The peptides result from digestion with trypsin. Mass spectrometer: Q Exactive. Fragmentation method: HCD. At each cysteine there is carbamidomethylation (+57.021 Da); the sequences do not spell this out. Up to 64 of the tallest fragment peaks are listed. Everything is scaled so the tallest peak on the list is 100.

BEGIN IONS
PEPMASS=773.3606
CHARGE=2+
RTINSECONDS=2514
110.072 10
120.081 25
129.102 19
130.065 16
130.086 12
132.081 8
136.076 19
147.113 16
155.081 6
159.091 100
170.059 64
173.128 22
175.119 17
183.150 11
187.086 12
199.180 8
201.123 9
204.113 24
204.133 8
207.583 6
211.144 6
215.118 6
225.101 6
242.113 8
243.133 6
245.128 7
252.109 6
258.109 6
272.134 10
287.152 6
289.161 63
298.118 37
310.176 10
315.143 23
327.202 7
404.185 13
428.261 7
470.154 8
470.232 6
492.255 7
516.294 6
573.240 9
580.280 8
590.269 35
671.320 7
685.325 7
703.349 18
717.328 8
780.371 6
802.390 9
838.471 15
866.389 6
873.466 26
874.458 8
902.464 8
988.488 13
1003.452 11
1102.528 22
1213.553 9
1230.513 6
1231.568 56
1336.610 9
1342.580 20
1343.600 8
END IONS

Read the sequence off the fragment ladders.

A neutral mass of 1544.707 Da follows from the precursor at m/z 773.3606 with charge 2+.

Beginning at water plus a proton (19.018), read the y ions from the C-terminus:
y1 175.119: +156.101 = R
y2 289.161: +114.042 = N
y3 404.185: +115.024 = D
y4 590.269: +186.084 = W
y5 703.349: +113.080 = L/I
y7 873.466: +170.117 = possibly A + V, or G + L/I (order not shown)
y8 988.488: +115.022 = D
y9 1102.528: +114.040 = N
y10 1231.568: +129.040 = E
What is left from the last y ion to MH+: 314.15 = possibly Q + W (order not shown)

From these steps alone: [314.15 Da]END[170.117 Da]LWDNR. I and L are not distinguished.

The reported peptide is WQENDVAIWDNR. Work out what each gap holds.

314.15: WQ, 314.138 by calculation
170.117: VA, 170.106 by calculation
Total: 1544.701 Da calculated, 1544.707 Da from the precursor.

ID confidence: 0.99
Peak labels: 175.119 -> y1 +R | 289.161 -> y2 +N | 404.185 -> y3 +D | 590.269 -> y4 +W | 703.349 -> y5 +I | 873.466 -> y7 +VA | 988.488 -> y8 +D | 1102.528 -> y9 +N | 1231.568 -> y10 +E | 315.143 -> b2 +WQ | 272.134 -> y2-NH3 | 573.240 -> y4-NH3 | 1213.553 -> y10-H2O | 1342.580 -> y11-NH3 | 671.320 -> y11-H2O 2+ | 298.118 -> b2-NH3 | 287.152 -> a2 | 258.109 -> int(QE) | 159.091 -> imm. W